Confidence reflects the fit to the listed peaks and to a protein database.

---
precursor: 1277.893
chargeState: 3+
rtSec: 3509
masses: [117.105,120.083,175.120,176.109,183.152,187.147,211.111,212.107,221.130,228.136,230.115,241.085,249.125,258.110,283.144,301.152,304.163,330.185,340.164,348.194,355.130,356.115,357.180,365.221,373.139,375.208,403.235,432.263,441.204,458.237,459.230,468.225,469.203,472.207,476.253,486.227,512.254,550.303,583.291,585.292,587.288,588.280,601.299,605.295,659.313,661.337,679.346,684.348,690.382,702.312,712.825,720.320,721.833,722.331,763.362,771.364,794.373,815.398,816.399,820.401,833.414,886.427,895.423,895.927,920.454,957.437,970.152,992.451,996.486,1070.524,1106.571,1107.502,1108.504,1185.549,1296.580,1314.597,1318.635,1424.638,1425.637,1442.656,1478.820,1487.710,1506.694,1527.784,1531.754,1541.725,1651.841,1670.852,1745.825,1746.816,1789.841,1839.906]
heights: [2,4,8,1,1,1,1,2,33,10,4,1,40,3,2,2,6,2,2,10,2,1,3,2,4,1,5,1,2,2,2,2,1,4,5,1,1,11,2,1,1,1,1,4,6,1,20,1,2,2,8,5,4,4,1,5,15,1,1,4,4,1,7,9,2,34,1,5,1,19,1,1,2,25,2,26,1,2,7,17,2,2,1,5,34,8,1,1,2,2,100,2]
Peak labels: y1 +R at 175.12 | y2 +E at 304.16 | y3 +V at 403.24 | y4 +F at 550.30 | y5 +E at 679.35 | y6 +D at 794.37 | y7 +Y at 957.44 | y8 +I at 1070.52 | y9 +D at 1185.55 | y10 +E at 1314.60 | y11 +Q at 1442.66 | y11^2 at 721.83 | y12 +V at 1541.73 | y12^2 at 771.36 | y14 +TF at 1789.84 | y14^2 at 895.42 | y5-H2O at 661.34 | y10-H2O at 1296.58 | y11-H2O at 1424.64 | y11-NH3 at 1425.64 | y11-H2O^2 at 712.83 | y14-H2O^2 at 886.43 | internal TF-CO at 221.13 | internal VQ at 228.14 | internal QE-CO at 230.12 | internal TF at 249.13 | internal QE at 258.11 | internal TFV-H2O at 330.19 | internal TFV at 348.19 | internal QED-H2O at 355.13 | internal VQE at 357.18 | internal QED at 373.14 | internal FVQ at 375.21 | internal VQED at 472.21 | internal TFVQ at 476.25 | imm. F at 120.08 | y11^2 iso1 at 722.33 | y14^2 iso1 at 895.93
Call: HFALFFNQGQC[Carbamidomethyl]C[Carbamidomethyl]C[Carbamidomethyl]AGSR[Deamidated]TFVQEDIYDEFVER (25%) or HFALFFNQGQC[Carbamidomethyl]C[Carbamidomethyl]C[Carbamidomethyl]AGSRTFVQEDIYDEFVER isolated at M+1 (25%) or HFALFFNQGQ[Deamidated]C[Carbamidomethyl]C[Carbamidomethyl]C[Carbamidomethyl]AGSRTFVQEDIYDEFVER (15%) or HFALFFNQ[Deamidated]GQC[Carbamidomethyl]C[Carbamidomethyl]C[Carbamidomethyl]AGSRTFVQEDIYDEFVER (15%) or something else (20%)
Observed mass: 3830.657 Da

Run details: The biological source of the sample is Homo sapiens. Fragmentation by HCD.